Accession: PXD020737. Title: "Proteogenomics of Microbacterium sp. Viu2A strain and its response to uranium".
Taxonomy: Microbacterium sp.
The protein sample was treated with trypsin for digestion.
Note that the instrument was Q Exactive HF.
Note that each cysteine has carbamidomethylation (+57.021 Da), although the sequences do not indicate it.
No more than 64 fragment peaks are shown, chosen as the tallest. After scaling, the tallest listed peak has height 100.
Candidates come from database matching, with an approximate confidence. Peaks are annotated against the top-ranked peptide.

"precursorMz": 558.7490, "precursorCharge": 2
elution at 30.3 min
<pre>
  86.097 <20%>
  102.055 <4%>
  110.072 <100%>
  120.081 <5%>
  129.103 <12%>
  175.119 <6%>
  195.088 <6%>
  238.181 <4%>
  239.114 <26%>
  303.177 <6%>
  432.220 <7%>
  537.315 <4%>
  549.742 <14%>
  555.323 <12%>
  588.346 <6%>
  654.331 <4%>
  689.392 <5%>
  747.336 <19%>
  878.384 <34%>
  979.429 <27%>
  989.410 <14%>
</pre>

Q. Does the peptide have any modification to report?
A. The answer is no.

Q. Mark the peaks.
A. imm E (102.055); imm H (110.072); y1 (175.119); b2 (239.114); y3 (303.177); y4 (432.220); precursor-H2O 2+ (549.742); y6 (747.336); y7 (878.384); y8 (979.429)

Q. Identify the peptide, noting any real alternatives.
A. HTMWEEGAR (very strong, 99%)

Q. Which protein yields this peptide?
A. Cytochrome bc1 complex Rieske iron-sulfur subunit (F6W70_10195, A0AAD3X840, Microbacterium maritypicum), residues 199 to 207 (not unique: other genes encoding it, 1).

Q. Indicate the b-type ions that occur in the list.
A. b2.